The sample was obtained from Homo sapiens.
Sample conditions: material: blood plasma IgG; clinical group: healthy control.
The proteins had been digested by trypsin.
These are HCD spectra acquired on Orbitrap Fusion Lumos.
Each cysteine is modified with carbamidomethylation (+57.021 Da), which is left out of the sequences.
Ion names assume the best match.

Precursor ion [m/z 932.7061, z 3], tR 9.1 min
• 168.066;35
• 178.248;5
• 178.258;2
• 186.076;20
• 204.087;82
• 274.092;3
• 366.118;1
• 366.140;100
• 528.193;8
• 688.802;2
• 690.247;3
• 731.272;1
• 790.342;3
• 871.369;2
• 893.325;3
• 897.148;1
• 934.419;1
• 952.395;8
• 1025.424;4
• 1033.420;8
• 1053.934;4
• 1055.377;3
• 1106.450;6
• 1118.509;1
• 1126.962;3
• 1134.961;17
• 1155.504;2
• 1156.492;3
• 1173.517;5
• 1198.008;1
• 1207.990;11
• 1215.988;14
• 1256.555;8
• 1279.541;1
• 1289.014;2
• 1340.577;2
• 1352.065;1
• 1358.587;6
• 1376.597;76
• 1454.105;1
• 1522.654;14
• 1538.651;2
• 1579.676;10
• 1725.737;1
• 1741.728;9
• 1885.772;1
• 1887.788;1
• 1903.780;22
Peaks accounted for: none
Ranking: no peptide assigned
Measured neutral mass: 2795.096 Da